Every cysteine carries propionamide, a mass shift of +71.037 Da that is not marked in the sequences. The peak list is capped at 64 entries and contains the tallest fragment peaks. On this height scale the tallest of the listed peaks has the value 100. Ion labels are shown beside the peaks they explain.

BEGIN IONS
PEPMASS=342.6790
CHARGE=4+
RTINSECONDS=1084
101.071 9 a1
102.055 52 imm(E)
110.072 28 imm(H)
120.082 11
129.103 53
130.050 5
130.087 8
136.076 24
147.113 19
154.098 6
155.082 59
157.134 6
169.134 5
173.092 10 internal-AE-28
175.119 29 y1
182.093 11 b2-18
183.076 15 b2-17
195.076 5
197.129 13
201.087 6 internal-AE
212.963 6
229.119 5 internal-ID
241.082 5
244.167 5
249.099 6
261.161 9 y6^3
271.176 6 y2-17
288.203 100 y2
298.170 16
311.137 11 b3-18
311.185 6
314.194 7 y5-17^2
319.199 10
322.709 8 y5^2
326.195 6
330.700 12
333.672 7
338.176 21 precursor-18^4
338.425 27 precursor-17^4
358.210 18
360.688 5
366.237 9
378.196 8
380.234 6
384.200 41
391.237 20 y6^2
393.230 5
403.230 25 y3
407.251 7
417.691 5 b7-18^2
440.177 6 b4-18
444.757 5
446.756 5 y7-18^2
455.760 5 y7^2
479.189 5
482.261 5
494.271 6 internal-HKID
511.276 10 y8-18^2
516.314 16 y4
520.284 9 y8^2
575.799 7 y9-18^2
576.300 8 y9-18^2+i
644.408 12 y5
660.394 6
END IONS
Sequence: QAEEEHKIDLR, 99%
Modifications: none; Error: +2.0 ppm; Intensity explained: 54%; Bond coverage: 8 of 10; Organism: Bos taurus; Precursor neutral mass: 1366.687 Da

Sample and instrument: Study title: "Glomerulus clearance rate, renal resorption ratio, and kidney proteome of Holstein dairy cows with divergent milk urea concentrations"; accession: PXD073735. In terms of species, the sample is from Bos taurus. Conditions of this sample: strain: German Holstein; material: kidney cortex and medulla; medium: total mixed ration, 15% crude protein. Proteins were subjected to digestion with trypsin. Source instrument: Q Exactive HF.